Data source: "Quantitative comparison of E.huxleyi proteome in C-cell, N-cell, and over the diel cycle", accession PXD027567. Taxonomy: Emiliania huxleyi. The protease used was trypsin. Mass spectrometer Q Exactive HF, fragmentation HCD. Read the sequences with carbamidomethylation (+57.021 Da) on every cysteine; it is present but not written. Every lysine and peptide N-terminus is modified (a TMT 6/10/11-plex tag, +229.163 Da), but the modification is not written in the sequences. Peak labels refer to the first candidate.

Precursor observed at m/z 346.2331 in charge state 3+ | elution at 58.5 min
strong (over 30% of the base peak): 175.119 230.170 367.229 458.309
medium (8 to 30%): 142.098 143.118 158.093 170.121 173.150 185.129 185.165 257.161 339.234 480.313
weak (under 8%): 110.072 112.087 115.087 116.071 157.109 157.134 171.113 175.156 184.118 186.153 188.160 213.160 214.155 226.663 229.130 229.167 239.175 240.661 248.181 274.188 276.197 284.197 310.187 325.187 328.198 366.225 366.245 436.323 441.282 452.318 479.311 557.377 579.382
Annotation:
175.119: y1
274.188: y2
458.309: y4
557.377: y5
367.229: b1
184.118: b1++
480.313: b2
240.661: b2++
579.382: b3
157.109: y1-H2O
158.093: y1-NH3
257.161: y2-NH3
328.198: y3-NH3
441.282: y4-NH3
339.234: a1
452.318: a2
143.118: int. AV-CO
157.134: int. LA-CO
171.113: int. AV
185.129: int. LA
185.165: int. LV-CO
213.160: int. LV
284.197: int. VLA
110.072: immonium H
112.087: immonium R-NH3
230.170: tag ion
Best hit: HLVLAVR (prob. 95%)
Modifications: only the fixed ones | Formula: C45[13C]4H86N13[15N]O10 | Calculated mass: 1035.6756 Da | Share of listed intensity explained: 83% | Bonds covered: 5 of 6 | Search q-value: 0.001